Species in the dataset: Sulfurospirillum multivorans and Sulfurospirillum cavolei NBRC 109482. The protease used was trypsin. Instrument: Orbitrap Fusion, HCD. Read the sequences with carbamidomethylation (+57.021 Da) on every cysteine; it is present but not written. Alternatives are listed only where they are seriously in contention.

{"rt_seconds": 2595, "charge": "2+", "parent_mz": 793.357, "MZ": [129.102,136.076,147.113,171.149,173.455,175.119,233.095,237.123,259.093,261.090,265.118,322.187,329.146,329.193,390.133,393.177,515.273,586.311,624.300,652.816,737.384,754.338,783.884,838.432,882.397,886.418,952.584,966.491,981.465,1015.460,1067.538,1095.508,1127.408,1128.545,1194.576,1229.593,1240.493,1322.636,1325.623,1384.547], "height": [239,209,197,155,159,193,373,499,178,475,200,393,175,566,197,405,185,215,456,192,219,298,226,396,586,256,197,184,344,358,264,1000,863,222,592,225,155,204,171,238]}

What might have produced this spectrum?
{"MEEETQTITDNFK": "confident, 99%"}

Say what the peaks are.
{"b2": 261.090, "y5": 624.300, "y7": 838.432, "a2": 233.095, "y9": 1067.538, "y1-H2O": 129.102, "y6": 737.384, "y1": 147.113, "b3": 390.133, "y8": 966.491, "y11": 1325.623}
Likely also present: TYQVNVQSETDFR/2 at m/z 793.88, with y1 175.119, b2 265.118, y2 322.187, b3 393.177, y6 754.338, y7 882.397, y8 981.465, y9 1095.508, y10 1194.576, y11 1322.636